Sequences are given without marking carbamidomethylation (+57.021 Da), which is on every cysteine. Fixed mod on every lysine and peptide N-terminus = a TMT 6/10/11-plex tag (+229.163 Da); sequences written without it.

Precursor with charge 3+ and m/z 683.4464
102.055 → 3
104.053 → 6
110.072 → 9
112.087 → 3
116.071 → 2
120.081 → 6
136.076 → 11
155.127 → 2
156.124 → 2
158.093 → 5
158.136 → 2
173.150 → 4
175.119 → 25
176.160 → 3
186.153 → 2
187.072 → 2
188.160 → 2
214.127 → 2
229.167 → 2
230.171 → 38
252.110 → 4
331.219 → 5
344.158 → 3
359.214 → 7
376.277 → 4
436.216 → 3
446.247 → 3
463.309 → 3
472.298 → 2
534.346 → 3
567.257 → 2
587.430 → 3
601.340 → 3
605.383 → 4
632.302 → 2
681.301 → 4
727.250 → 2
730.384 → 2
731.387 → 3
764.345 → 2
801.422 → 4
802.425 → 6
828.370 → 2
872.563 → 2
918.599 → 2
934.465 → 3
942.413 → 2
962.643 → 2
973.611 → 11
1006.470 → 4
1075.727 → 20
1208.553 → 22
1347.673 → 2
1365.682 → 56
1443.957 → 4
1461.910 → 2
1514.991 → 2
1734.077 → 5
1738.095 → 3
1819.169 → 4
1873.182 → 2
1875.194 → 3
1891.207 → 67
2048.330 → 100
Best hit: KAISDLKAASK - high, 90%
Molecular formula: C81[13C]16H170N18[15N]4O24
Calculated monoisotopic mass: 2047.3177 Da
Error: -0.1 ppm
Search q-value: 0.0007
Neutral mass: 2047.317 Da
Order not shown by the fragments: A2-D5
Fragment ions: 230.171: intact tag, 376.277: y1, 463.309: y2, 534.346: y3, 587.430: b1, 605.383: y4, 962.643: y5, 973.611: b5, 1075.727: y6, 1443.957: b7, 1461.910: y10, 1514.991: b8, 2048.330: precursor

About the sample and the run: The sample was prepared from Homo sapiens. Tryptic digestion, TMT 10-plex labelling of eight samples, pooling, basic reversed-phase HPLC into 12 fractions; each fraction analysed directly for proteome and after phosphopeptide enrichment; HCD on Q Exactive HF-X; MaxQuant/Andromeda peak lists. Experimental condition: strain: iPSC line with NKX2-1 GFP and SFTPC tdTomato reporters; material: iPSC-derived alveolar epithelial type 2 cells; genotype: doxycycline-inducible KRAS G12D in AAVS1; extract: whole proteome; tmt mix: doxycycline vs vehicle. Proteolysis: trypsin. Tandem mass spectra were obtained on Q Exactive HF-X. The peak lists were processed by MaxQuant, which moves fragments of known charge to their 1+ m/z.